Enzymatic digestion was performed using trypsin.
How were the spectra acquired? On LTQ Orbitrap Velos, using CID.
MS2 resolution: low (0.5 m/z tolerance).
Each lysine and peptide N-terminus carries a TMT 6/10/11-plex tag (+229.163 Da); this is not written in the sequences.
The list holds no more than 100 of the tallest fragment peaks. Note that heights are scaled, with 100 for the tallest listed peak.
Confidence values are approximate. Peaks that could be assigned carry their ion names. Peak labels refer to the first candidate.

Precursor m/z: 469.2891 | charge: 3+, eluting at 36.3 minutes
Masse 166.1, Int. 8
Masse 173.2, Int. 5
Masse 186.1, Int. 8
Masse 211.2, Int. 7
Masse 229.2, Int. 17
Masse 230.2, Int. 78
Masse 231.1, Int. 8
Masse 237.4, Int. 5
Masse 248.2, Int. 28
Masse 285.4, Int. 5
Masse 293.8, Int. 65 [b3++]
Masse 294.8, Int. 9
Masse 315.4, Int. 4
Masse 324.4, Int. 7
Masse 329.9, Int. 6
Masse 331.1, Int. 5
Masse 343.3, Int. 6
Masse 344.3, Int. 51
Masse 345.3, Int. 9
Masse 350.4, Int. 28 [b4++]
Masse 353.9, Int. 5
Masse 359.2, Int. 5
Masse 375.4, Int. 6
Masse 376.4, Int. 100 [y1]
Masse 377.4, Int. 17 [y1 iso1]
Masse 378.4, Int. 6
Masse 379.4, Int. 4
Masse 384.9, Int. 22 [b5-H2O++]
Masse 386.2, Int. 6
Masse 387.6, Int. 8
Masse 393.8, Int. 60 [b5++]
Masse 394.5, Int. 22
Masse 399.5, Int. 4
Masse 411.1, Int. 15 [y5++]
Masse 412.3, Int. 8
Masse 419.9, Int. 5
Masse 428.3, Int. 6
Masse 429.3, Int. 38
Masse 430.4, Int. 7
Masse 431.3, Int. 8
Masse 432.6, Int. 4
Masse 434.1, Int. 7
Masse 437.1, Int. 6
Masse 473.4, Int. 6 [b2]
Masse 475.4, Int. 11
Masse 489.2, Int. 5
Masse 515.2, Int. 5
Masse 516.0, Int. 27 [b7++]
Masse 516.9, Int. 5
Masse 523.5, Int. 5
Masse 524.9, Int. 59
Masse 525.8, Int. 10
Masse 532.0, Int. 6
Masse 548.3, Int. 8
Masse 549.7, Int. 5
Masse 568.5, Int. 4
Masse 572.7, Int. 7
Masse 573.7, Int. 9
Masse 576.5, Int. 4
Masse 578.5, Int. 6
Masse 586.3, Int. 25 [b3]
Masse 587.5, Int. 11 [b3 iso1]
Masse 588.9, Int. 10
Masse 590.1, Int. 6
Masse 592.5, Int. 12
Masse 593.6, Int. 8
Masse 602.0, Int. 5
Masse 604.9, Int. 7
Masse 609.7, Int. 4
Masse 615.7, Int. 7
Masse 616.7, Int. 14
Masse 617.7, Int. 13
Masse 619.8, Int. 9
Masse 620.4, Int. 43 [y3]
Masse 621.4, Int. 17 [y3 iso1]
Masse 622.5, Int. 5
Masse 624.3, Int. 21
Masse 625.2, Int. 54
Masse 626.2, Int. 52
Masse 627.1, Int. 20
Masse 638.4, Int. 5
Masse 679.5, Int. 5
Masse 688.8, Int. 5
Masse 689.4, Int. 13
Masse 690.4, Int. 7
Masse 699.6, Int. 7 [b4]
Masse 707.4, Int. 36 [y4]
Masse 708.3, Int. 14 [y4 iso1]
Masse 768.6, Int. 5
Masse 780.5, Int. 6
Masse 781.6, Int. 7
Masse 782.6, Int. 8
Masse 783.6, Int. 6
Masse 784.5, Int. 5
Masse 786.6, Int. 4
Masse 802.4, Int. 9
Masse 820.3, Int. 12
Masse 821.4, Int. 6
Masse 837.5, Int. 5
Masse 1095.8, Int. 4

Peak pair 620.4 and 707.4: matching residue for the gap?
The interval measures 87.0 and matches serine (S), residue mass 87.0.

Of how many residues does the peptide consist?
A total of 8 residues.

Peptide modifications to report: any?
No reportable modification.

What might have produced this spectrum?
DQIISLMK
Est. probability: 95%

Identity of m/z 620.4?
At m/z 620.4: y3, corresponding to the last 3 residues (LMK), charge 1+.

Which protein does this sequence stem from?
Serine/threonine-protein kinase Nek1 (NEK1, Q96PY6), residues 379 to 386.